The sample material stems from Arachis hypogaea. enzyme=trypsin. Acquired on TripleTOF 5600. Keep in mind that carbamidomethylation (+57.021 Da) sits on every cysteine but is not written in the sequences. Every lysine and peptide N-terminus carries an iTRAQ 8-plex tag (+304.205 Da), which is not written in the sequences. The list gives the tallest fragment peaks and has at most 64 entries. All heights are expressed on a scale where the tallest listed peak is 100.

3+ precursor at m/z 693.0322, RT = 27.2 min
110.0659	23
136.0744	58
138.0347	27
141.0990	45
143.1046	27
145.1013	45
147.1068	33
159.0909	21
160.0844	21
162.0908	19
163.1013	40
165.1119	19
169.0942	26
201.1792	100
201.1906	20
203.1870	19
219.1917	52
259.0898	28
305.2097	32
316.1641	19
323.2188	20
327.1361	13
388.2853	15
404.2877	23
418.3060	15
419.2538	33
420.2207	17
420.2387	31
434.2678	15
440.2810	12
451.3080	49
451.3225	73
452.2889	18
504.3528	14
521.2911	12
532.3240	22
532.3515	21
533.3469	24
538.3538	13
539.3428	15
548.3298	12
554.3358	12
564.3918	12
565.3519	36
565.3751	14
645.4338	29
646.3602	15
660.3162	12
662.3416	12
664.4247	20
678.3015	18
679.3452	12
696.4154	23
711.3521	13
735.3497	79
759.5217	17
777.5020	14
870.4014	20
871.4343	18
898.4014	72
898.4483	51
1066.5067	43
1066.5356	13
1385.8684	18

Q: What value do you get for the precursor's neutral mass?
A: With 1.00728 as the proton mass, (m/z − 1.00728) × 3 = 2076.075 Da.

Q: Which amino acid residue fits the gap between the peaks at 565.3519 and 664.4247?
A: Peak-to-peak difference 99.0728; matches valine (V), residue mass 99.0684.

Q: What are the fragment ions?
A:
451.3225 → y1 +K
565.3519 → y2 +N
664.4247 → y3 +V
777.5020 → y4 +L
420.2387 → b1 +D
735.3497 → b4 +EEG
898.4014 → b5 +Y
1066.5067 → b7 +PA
548.3298 → y2-NH3
660.3162 → b3-H2O
521.2911 → a2
316.1641 → internal PAF
136.0744 → immonium Y
305.2097 → cleaved tag

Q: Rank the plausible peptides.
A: DEEGYPAFSLVNK - 0.99

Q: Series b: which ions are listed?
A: b1, b4, b5 and b7.

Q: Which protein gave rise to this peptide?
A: Ricin B lectin domain-containing protein (Ahy_B06g084328, A0A444YRM3), residues 236 to 248 (other genes whose proteins hold it: 1).

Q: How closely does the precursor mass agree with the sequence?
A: Computed m/z 693.0402, giving -11.6 ppm error.

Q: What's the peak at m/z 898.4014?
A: The peak at m/z 898.4014 is b5: the first 5 residues (DEEGY), charge 1+.